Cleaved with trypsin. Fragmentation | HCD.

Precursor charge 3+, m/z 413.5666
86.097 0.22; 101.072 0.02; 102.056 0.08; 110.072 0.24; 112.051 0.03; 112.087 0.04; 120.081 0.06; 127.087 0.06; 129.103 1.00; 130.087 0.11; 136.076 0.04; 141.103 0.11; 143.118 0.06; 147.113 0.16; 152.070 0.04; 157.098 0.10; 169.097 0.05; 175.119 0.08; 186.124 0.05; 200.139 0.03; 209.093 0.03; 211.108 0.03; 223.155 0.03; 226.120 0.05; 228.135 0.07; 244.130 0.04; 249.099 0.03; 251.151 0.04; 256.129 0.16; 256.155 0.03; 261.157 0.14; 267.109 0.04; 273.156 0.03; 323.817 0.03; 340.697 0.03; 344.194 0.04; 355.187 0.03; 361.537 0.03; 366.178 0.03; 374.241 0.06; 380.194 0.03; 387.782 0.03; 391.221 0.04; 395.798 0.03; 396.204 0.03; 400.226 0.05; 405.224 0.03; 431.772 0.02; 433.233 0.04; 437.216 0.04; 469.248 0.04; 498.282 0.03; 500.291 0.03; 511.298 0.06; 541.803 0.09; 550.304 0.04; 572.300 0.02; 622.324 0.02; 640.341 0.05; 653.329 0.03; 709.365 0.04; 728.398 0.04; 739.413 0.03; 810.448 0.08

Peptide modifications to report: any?
Yes, as follows: carbamidomethylation on K4.

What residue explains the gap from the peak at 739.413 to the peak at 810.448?
Gap 71.035: alanine (A), residue mass 71.037.

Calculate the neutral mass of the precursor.
Applying (m/z − 1.00728) × 3 yields 1237.678 Da.

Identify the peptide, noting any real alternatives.
1. GVSK(+57.02)AVEHINK (confidence 0.90)

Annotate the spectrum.
129.103 a2, 110.072 imm(H), 86.097 imm(L/I), 147.113 y1, 261.157 y2, 130.087 y1-NH3, 157.098 b2, 541.803 y9^2, 810.448 y7, 102.056 imm(E), 228.135 IN internal, 374.241 y3, 511.298 y4, 640.341 y5, 226.120 b3-H2O, 267.109 EH internal, 433.233 b8^2, 251.151 HI internal, 344.194 SK(+57.02)A internal, 437.216 AVEH internal, 244.130 b3, 728.398 b7, 200.139 IN-CO internal, 739.413 y6, 256.155 y4^2, 380.194 EHI internal, 223.155 HI-CO internal, 361.537 y9^3, 366.178 VEH internal, 249.099 EH-H2O internal, 273.156 SK(+57.02) internal, 498.282 y8^2